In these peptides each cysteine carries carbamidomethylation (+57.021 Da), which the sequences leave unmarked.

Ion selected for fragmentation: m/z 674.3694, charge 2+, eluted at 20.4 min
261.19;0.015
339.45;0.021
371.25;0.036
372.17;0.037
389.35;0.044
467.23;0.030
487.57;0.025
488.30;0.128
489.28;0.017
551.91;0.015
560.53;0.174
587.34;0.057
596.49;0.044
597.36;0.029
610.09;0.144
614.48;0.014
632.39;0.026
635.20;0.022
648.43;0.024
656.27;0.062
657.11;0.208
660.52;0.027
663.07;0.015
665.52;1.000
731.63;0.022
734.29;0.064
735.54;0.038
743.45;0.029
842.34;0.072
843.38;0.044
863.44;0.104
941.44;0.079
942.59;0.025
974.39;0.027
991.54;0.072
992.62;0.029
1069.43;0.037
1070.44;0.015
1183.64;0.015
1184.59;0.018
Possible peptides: {"EVKQEFVVQNK": "99%"}
Modifications: none
Theoretical neutral mass: 1346.7194 Da
Error: +3.6 ppm
Share of listed intensity explained: 72%
Bonds covered: 9 of 10
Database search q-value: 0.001
Annotation: 665.52 -> parent-H2O^2, 560.53 -> y9^2, 610.09 -> y10^2, 488.30 -> y4, 863.44 -> y7, 941.44 -> b8-H2O, 991.54 -> y8, 734.29 -> y6, 587.34 -> y5, 389.35 -> y3, 372.17 -> y3-NH3, 371.25 -> y3-H2O, 467.23 -> b4-H2O, 992.62 -> y8 isotope, 743.45 -> b6-H2O, 1184.59 -> b10-NH3, 489.28 -> y4 isotope, 261.19 -> y2, 1183.64 -> b10-H2O

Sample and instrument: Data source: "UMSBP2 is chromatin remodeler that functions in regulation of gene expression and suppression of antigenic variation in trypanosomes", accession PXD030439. The sample was taken from Trypanosoma brucei. The digestion used trypsin. Instrument: LTQ Orbitrap, CID. The fragment scans are low resolution (about ±0.5 m/z).